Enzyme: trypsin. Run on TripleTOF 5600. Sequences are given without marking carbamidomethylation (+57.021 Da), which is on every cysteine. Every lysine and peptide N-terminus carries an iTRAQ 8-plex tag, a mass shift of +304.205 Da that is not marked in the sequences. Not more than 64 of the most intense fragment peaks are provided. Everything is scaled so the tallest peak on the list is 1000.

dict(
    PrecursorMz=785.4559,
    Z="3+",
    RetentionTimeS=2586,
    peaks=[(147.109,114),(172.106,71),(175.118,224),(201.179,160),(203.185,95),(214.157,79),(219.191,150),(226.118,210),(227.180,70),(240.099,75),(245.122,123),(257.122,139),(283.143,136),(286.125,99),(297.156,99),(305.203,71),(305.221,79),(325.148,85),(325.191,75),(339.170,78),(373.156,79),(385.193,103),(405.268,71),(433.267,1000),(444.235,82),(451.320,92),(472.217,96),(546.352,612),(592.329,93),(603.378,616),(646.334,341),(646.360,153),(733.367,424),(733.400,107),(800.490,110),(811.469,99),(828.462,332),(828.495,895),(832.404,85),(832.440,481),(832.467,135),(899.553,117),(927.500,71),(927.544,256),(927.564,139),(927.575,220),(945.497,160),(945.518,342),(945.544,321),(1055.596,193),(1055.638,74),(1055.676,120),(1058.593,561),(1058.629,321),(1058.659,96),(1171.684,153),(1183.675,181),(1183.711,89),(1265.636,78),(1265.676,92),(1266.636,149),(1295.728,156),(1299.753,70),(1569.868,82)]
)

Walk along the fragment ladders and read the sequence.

The precursor at m/z 785.4559 with charge 3+ has a neutral mass of 2353.346 Da.

From a start of water plus a proton (19.018), the y ions read from the C-terminal end:
y1 175.118: +156.100 = R
y(n) 646.334: +471.216 = residues left unassigned
y(n) 733.367: +87.033 = S
y(n) 832.440: +99.073 = V
y(n) 945.518: +113.078 = L/I
y(n) 1058.593: +113.075 = L/I
y(n) 1171.684: +113.091 = L/I
y(n) 1299.753: +128.069 = Q
Final y -> MH+: 1054.60 = residues left unassigned

From a start of one proton (1.007), the b ions read from the N-terminal end:
b1 433.267: +432.260 = Q with the terminal +304.21
b2 546.352: +113.085 = L/I
b3 603.378: +57.026 = G
b5 828.495: +225.117 = a mass that would fit P + Q
b6 927.564: +99.069 = V
b8 1183.675: +256.111 = perhaps Q + Q

The complement of y 1299.753 lies 128.04 from b 927.564: Q

Together the steps give QLG{225.117}VQQLLLVS{471.216}R, with each open stretch written as its mass. I and L are not distinguished.

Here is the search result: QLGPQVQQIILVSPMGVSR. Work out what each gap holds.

The gap of 225.117 is PQ, calculated 225.111.
The gap of 471.216 is PMGVS, calculated 471.215.
Calculated mass 2353.346 Da; observed 2353.346 Da.

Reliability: secure, 99%
Ion assignments: y1 at 175.118 | y6 at 646.334 | y7 at 733.367 | y8 at 832.440 | y9 at 945.518 | y10 at 1058.593 | y11 at 1171.684 | y12 at 1299.753 | b1 at 433.267 | b2 at 546.352 | b3 at 603.378 | b5 at 828.495 | b6 at 927.564 | b7 at 1055.596 | b8 at 1183.675 | y2-NH3 at 245.122 | y3-H2O++ at 172.106 | y9-H2O at 927.500 | b5-NH3 at 811.469 | a1 at 405.268 | a5 at 800.490 | PQ internal at 226.118 | QQ internal at 257.122 | SPMG internal at 373.156 | PMGV internal at 385.193